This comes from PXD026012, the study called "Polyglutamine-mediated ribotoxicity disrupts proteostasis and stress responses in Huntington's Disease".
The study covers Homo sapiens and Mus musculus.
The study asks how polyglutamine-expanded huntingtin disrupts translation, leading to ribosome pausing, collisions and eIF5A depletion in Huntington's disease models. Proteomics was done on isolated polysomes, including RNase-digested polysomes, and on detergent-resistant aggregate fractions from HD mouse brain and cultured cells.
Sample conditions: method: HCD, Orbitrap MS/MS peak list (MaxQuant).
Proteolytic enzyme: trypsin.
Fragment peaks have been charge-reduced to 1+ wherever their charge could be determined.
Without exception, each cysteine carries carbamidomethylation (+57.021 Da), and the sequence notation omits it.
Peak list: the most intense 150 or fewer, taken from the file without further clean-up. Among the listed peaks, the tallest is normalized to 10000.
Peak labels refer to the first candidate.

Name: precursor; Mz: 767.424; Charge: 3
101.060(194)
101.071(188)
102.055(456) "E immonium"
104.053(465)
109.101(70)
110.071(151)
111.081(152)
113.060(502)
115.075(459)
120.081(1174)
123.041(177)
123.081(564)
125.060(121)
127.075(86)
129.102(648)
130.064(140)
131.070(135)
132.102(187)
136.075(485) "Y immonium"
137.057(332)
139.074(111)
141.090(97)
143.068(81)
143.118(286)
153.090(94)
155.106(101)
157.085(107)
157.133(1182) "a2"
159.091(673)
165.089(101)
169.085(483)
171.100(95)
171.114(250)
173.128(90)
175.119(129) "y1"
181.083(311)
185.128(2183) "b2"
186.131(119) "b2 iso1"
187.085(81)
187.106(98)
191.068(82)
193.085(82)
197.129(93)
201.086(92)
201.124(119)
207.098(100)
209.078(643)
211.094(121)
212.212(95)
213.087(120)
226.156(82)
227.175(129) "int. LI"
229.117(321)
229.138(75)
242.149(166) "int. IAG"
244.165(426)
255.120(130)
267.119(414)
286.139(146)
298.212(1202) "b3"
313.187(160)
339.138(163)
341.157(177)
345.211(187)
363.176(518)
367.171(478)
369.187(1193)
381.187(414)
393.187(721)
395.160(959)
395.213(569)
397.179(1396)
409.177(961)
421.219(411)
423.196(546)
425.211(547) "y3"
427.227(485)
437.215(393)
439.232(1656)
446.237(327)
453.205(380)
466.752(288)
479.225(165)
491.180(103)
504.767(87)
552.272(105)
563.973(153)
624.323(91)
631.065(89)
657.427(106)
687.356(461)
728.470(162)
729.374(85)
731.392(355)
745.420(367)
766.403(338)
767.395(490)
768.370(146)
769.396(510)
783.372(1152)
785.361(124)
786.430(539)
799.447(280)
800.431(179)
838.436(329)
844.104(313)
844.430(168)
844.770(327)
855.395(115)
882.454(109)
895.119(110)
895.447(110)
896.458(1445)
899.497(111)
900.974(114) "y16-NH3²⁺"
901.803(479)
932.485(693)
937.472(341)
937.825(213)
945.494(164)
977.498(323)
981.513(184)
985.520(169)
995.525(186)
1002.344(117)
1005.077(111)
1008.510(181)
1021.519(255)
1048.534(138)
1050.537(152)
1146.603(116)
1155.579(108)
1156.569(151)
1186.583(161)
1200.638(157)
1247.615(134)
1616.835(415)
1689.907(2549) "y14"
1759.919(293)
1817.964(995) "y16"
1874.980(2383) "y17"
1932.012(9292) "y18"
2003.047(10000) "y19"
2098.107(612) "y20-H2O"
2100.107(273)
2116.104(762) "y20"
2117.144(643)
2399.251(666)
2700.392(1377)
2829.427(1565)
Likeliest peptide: ALIAGGGAPEIELALRLTEYSR, probability 90%
Elemental formula: C102H170N28O32 | Calculated mass: 2299.2536 Da | Matched intensity: 43% | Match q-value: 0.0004 | Stretches of unproven order: A1-L2, G7-A8, P9-E19, Y20-S21